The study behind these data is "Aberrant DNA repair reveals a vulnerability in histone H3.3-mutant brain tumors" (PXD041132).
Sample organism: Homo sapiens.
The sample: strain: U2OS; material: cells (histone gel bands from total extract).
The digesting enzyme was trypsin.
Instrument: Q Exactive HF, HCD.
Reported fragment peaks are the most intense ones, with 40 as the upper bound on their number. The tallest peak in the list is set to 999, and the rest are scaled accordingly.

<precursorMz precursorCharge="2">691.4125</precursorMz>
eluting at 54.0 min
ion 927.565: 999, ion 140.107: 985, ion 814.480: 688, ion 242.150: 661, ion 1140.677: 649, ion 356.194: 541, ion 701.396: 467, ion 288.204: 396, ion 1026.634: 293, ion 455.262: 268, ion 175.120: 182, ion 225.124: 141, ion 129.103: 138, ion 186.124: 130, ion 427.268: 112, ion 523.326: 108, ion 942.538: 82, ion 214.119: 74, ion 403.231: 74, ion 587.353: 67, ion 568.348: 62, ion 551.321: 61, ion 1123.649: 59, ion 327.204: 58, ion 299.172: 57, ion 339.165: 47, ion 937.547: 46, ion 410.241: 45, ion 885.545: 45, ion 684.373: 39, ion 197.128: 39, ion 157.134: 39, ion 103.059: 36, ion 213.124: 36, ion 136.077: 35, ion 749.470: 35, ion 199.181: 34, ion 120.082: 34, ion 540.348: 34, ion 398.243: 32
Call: GK(prop)NVLINK(prop)DIR
Confidence in the match: fairly high
Modifications: propionylation on K2 and propionylation on K8
Molecular formula: C61H108N18O18
Mass error: +1.1 ppm
Matched intensity: 78%
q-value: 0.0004
Protein match: Calreticulin (CALR, P27797)
Organism: Homo sapiens
Observed mass: 1380.810 Da
Residues whose order the peaks leave open: G1-K2
Matched peaks: 175.120: y1 | 288.204: y2 | 403.231: y3 | 587.353: y4 | 701.396: y5 | 814.480: y6 | 927.565: y7 | 1026.634: y8 | 1140.677: y9 | 242.150: b2 | 356.194: b3 | 455.262: b4 | 568.348: b5 | 398.243: b7++ | 684.373: y5-NH3 | 1123.649: y9-NH3 | 225.124: b2-NH3 | 339.165: b3-NH3 | 551.321: b5-NH3 | 427.268: a4 | 540.348: a5 | 186.124: int NV-CO | 214.119: int NV | 299.172: int K(prop)N | 327.204: int NVL